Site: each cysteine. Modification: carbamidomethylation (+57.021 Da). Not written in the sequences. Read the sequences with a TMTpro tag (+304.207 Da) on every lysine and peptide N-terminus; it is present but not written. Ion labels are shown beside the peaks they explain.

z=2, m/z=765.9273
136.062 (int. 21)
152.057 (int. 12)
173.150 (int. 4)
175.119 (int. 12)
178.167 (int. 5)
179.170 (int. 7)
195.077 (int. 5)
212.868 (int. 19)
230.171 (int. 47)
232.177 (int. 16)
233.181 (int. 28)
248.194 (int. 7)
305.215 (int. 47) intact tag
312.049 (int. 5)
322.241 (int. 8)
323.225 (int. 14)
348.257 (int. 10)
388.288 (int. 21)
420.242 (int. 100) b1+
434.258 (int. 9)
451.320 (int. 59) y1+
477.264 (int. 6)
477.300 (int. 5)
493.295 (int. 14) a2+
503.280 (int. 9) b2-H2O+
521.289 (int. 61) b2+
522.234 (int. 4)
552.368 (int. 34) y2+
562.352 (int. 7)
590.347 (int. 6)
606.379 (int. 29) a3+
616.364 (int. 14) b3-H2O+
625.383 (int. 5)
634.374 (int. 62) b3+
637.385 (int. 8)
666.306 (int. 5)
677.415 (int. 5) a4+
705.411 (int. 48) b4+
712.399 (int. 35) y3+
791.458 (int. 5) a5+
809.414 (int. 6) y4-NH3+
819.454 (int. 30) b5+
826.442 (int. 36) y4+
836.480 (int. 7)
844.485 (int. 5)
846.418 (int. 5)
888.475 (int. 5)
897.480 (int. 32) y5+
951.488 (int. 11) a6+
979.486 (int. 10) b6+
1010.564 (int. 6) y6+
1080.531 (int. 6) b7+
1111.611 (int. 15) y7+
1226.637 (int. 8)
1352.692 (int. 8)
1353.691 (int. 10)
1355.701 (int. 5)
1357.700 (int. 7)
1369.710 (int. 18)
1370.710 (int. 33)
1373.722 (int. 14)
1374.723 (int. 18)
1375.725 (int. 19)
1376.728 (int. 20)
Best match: DTLANCTK
Estimated confidence: firm, 99%
PTMs: only the fixed ones
Monoisotopic mass: 1529.8369 Da
Error: +2.1 ppm
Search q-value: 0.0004
Species: Mus musculus

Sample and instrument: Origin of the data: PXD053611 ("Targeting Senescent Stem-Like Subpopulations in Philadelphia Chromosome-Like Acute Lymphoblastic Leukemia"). Source organism: Mus musculus. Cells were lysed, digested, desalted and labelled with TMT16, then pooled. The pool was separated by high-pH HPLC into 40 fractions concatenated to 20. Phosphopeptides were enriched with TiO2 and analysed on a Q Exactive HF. Proteolysis: trypsin. Which instrument and fragmentation? Q Exactive HF and HCD.